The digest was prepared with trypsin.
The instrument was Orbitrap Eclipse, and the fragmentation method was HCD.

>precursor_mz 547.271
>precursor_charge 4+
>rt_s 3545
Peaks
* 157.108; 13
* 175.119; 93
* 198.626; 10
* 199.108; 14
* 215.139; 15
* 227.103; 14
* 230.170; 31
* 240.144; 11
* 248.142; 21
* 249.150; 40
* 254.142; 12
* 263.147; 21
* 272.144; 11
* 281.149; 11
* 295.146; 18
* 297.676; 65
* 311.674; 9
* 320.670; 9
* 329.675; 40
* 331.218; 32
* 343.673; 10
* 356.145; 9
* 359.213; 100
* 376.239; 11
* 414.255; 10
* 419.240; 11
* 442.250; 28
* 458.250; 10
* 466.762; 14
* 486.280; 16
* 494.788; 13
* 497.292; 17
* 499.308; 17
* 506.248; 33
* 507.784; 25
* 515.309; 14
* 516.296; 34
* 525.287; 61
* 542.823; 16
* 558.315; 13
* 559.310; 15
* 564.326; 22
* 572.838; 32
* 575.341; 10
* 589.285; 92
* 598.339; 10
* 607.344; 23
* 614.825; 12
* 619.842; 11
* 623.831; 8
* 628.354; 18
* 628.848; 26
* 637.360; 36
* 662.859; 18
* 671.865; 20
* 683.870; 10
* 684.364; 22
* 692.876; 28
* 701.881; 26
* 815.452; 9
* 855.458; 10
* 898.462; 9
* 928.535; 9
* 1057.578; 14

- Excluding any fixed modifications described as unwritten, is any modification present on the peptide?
  Yes, modified as follows: a TMT 6/10/11-plex tag on the N-terminus, oxidation on M2 and phosphorylation on T3.

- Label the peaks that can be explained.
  {"b1+": 359.213, "y1+": 175.119, "b3-H3PO4+": 589.285, "y10++": 637.360, "y8++": 516.296, "b2+": 506.248, "y2+": 331.218, "y9++": 572.838, "tag ion": 230.170, "b2-CH4SO+": 442.250, "y11-H2O++": 692.876, "y10-NH3++": 628.848, "y11++": 701.881, "y8-NH3++": 507.784, "y9-NH3++": 564.326, "y10-H2O++": 628.354, "PE-CO internal": 199.108, "y7++": 466.762, "PE internal": 227.103, "y1-H2O+": 157.108, "y4-NH3+": 558.315, "y7-NH3++": 458.250, "y4+": 575.341, "PEE internal": 356.145}

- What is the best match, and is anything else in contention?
  [TMT6plex]-EM[Oxidation]T[Phospho]PEEIVNSRPFRR
Match probability: 99%
Runners-up: n/a